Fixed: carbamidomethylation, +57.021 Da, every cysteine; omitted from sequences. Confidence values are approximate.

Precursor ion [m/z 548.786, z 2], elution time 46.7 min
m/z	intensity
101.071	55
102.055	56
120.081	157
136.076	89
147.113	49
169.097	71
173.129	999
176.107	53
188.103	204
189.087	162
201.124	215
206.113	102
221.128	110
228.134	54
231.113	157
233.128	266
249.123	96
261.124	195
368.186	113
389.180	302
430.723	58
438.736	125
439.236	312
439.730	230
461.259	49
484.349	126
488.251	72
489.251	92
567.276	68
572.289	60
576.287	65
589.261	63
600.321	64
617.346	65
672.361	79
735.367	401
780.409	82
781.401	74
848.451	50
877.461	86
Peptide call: FTIPASAFDK
Probability correct: 0.75
Neutral mass: 1095.557 Da
Identified fragments:
120.081,immonium F
147.113,y1+
221.128,a2+
231.113,b2-H2O+
249.123,b2+
368.186,y7++
567.276,y5+
589.261,internal PASAFD
735.367,y7+
848.451,y8+

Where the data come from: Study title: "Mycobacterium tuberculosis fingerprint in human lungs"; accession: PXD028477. The study's record names Homo sapiens and Mycobacterium tuberculosis H37Rv. Sample conditions: material: exhaled breath condensate; extract: total protein, trypsin digest. enzyme=trypsin. For these measurements the instrument was Q Exactive HF-X.